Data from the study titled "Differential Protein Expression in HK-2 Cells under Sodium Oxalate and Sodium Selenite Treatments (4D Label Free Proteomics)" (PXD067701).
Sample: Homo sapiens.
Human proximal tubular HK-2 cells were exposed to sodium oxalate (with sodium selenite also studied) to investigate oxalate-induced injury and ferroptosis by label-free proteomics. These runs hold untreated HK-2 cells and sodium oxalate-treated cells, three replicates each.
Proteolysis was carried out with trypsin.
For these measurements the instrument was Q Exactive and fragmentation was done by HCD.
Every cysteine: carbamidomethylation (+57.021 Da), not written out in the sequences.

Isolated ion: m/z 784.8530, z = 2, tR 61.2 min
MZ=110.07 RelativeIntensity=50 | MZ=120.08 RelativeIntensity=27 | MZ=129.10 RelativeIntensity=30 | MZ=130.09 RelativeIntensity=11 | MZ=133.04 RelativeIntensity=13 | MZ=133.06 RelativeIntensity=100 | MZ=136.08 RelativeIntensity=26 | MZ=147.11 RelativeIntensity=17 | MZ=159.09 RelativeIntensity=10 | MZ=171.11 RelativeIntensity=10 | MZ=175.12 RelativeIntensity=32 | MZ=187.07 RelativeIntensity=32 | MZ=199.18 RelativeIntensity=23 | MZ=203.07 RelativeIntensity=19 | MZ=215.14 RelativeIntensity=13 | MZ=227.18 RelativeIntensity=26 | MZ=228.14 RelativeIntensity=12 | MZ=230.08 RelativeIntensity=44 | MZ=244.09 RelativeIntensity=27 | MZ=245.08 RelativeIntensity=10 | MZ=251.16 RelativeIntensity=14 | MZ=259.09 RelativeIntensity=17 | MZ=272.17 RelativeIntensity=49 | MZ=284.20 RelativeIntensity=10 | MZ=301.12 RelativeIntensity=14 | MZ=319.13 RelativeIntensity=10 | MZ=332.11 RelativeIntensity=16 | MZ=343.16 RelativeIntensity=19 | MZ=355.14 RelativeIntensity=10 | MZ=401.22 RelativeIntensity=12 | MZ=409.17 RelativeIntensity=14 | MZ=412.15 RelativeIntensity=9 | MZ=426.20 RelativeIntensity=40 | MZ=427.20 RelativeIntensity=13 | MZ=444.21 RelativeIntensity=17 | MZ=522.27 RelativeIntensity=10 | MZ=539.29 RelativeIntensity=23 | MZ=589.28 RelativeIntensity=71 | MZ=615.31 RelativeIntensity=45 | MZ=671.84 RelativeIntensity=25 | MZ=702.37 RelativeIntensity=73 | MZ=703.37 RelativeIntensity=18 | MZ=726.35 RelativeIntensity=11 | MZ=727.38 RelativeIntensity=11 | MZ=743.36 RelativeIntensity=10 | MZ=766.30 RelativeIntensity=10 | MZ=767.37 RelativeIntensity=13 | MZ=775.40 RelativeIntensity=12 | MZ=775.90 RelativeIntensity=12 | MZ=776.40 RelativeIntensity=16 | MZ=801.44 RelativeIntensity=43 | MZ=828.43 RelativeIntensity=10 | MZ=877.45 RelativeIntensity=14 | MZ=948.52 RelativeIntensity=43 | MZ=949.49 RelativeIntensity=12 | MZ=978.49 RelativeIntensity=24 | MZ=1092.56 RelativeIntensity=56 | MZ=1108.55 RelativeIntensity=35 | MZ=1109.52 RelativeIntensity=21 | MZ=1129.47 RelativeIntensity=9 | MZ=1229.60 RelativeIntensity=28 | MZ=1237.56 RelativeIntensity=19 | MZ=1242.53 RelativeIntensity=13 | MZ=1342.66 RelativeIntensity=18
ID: SDEECFVLGMEPR
Match confidence: secure
Alternative assignments: nothing close
Molecular formula: C65H101N17O24S2 | Bond coverage: 9 of 12 | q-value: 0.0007 | Neutral mass: 1567.691 Da | Termini: one end was not made by the enzyme
Fragment matches:
702.37 y6
589.28 y5
272.17 y2
948.52 y8
801.44 y7
1108.55 y9
175.12 y1
120.08 imm(F)
203.07 b2
332.11 b3
401.22 y7^2